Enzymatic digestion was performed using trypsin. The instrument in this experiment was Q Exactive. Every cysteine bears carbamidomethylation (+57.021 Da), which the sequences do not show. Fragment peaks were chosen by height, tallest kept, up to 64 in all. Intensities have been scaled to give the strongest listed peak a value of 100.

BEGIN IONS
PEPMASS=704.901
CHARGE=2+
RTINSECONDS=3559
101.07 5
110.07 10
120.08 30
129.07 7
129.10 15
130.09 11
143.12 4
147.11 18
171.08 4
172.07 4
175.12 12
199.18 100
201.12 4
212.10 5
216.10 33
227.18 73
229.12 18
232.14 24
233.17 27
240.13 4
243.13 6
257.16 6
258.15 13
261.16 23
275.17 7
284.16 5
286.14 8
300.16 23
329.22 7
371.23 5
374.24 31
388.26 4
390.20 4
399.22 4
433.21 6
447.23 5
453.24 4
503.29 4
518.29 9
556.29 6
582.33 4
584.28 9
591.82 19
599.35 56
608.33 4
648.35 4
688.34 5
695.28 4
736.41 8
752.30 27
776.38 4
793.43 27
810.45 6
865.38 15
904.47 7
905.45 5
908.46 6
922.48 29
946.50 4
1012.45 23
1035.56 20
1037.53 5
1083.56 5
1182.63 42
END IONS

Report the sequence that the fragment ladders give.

The neutral mass calculated from the precursor m/z 704.901 and charge 2+ is 1407.787 Da.

With water plus a proton (19.018) as the starting point, the y ladder from the C-terminus reads:
y1 147.11: +128.09 = K
y2 275.17: +128.06 = Q
y3 388.26: +113.09 = L/I
y5 599.35: +211.09 = tentatively N + P, order unknown
y6 736.41: +137.06 = H
y7 793.43: +57.02 = G
y8 922.48: +129.05 = E
y9 1035.56: +113.08 = L/I
y10 1182.63: +147.07 = F
From the end of the y ladder to the whole peptide (MH+): 226.16 = tentatively L/I + L/I

The b ions, taken from the N-terminus, build up from a proton (1.007):
b2 227.18: +226.17 = tentatively L/I + L/I
b3 374.24: +147.06 = F
b? 810.45: +436.21 = a gap, not read here

Together the steps give [226.17 Da]FLEGH[211.09 Da]LQK, with each open stretch written as its mass. Read L as L or I.

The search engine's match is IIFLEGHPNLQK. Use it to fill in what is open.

226.17 Da is II, whose residues add up to 226.168.
211.09 Da is PN, whose residues add up to 211.096.
Peptide mass: 1407.787 Da (calculated).

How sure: 99%
Peak identities: 199.18: a2 | 227.18: b2 | 599.35: y5 | 1182.63: y10 | 374.24: b3 | 120.08: imm. F | 922.48: y8 | 793.43: y7 | 233.17: internal IF-CO | 261.16: internal IF | 300.16: internal LEG | 1035.56: y9 | 591.82: y10++ | 147.11: y1 | 129.10: y1-H2O | 258.15: y2-NH3 | 130.09: y1-NH3 | 110.07: imm. H | 518.29: y9++ | 736.41: y6 | 275.17: y2 | 904.47: y8-H2O | 810.45: b7 | 243.13: internal LE | 257.16: y2-H2O | 212.10: internal PN | 905.45: y8-NH3 | 101.07: imm. Q | 447.23: internal FLEG | 371.23: y3-NH3 | 390.20: internal FLE | 582.33: y5-NH3 | 503.29: internal IFLE | 388.26: y3 | 648.35: y11++ | 453.24: internal PNLQ